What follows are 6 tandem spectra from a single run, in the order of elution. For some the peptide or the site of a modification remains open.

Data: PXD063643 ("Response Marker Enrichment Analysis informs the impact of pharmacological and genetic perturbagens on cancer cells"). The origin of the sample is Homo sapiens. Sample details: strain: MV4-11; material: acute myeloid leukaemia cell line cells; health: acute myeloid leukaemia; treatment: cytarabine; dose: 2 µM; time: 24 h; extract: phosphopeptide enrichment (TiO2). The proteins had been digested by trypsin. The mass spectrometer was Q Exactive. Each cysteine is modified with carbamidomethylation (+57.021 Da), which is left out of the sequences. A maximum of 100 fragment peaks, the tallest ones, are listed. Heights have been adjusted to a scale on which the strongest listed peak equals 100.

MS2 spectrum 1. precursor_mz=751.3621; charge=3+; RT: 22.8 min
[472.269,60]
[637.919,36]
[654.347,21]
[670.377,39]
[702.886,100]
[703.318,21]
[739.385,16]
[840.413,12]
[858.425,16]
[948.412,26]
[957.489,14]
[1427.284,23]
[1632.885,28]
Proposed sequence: SSEPVKETVQTTQS[+79.9663]PTPVEK
Match confidence: 85%
Alternative assignments: other, 15%
Calculated monoisotopic mass: 2251.0621 Da
Error: +1.1 ppm
Backbone bonds with an ion: 4 of 19
Peak labels: 472.269 y4 | 670.377 y6 | 739.385 y7-H3PO4 | 840.413 b8-H2O | 858.425 b8 | 948.412 y8-NH3 | 957.489 b9

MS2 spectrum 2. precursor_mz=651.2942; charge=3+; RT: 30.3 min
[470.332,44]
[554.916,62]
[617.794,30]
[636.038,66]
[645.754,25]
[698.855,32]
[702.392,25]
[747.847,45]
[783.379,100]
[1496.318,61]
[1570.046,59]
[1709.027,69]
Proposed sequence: DSSPASGTDRDS[+79.9663]PEPLLK
Match confidence: 45%
Alternative assignments: DSSPAS[+79.9663]GTDRDSPEPLLK, 10%; other, 45%
These differ only in where the modification sits.
Peak labels for the leading candidate: 470.332 y4 | 698.855 y13-H3PO4²⁺ | 747.847 y13²⁺ | 783.379 y14²⁺

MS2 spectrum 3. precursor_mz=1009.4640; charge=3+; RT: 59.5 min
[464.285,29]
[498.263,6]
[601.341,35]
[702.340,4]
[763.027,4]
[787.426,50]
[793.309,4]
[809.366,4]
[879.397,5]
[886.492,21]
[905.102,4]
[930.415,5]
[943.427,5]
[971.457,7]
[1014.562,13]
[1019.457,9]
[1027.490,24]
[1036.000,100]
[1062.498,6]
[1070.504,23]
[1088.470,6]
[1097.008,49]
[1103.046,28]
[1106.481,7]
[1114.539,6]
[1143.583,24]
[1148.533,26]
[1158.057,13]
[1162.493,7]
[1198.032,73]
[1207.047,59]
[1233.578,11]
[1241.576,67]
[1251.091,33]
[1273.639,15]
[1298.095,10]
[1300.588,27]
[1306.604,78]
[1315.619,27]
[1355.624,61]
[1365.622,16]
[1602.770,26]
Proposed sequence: SLVESVSSS[+79.9663]PNKESNEEEQVWHFLGK
Match confidence: 70%
Alternative assignments: SLVES[+79.9663]VSSSPNKESNEEEQVWHFLGK, 5%; other, 25%
These differ only in where the modification sits.
Peak labels for the leading candidate: 464.285 y4 | 498.263 b5-H2O | 601.341 y5 | 787.426 y6 | 886.492 y7 | 1014.562 y8 | 1027.490 y17-NH3²⁺ | 1036.000 y17²⁺ | 1070.504 y18-H3PO4²⁺ | 1143.583 y9 | 1198.032 y20-NH3²⁺ | 1306.604 b23-H3PO4²⁺ | 1602.770 y13

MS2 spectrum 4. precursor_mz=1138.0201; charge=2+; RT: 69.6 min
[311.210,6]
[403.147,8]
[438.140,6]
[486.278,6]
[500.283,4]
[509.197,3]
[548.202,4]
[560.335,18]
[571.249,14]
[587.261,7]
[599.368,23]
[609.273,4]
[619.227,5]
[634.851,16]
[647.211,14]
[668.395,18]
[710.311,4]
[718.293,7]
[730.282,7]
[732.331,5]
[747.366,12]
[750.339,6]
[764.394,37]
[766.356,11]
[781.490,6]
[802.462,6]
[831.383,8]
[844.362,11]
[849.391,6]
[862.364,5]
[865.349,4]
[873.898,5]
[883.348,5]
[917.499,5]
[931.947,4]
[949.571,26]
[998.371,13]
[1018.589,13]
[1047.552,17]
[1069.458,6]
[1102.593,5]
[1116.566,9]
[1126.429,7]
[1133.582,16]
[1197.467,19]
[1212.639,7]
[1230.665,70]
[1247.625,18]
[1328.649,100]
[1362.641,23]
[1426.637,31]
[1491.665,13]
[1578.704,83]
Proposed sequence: FIIGS[+79.9663]VSEDNSEDEISNLVK
Match confidence: 98%
Calculated monoisotopic mass: 2274.0305 Da
Error: -2.1 ppm
Backbone bonds with an ion: 8 of 19
Peak labels: 500.283 b5-H3PO4 | 560.335 y5 | 766.356 b7-H2O | 802.462 y7 | 873.898 y16-H3PO4²⁺ | 917.499 y8 | 1133.582 y10 | 1247.625 y11 | 1362.641 y12 | 1491.665 y13 | 1578.704 y14

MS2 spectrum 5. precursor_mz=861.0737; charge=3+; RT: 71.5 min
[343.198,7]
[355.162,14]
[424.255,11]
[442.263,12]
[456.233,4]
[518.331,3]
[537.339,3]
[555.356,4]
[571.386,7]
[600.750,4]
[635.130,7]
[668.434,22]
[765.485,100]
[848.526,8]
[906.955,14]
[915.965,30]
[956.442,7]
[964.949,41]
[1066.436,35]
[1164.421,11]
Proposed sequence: ASLVALPEQTAS[+79.9663]EEET[+79.9663]PPPLLTK
Match confidence: 55%
Alternative assignments: ASLVALPEQT[+79.9663]ASEEET[+79.9663]PPPLLTK, 30%; other, 15%
These differ only in where the modification sits.
Peak labels for the leading candidate: 355.162 int. PEQ | 424.255 b5-H2O | 442.263 b5 | 518.331 int. PPPLL | 537.339 b6-H2O | 555.356 b6 | 571.386 y5 | 668.434 y6 | 765.485 y7 | 848.526 y8-H3PO4 | 964.949 y17-H3PO4²⁺

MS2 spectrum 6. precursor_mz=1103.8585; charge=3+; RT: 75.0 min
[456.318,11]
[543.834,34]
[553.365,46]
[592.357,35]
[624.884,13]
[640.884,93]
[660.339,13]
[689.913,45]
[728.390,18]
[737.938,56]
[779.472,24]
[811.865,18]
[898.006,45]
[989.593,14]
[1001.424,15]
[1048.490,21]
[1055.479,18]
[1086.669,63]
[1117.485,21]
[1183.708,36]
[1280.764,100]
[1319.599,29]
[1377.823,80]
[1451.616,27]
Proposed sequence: YPLCSADAAVSTT[+79.9663]PPGS[+79.9663]PPPPPPLPEPPVLK
Match confidence: 40%
Alternative assignments: YPLCSADAAVS[+79.9663]TTPPGS[+79.9663]PPPPPPLPEPPVLK, 25%; YPLCSADAAVST[+79.9663]TPPGS[+79.9663]PPPPPPLPEPPVLK, 15%; YPLCS[+79.9663]ADAAVSTTPPGS[+79.9663]PPPPPPLPEPPVLK, 10%
These differ only in where the modification sits.
Peak labels for the leading candidate: 456.318 y4 | 543.834 y10²⁺ | 553.365 y5 | 592.357 y11²⁺ | 640.884 y12²⁺ | 737.938 y14²⁺ | 779.472 y7 | 898.006 y18-H3PO4²⁺ | 989.593 y9 | 1048.490 b10 | 1086.669 y10 | 1117.485 b11-H2O | 1183.708 y11 | 1280.764 y12 | 1319.599 b13-H3PO4 | 1377.823 y13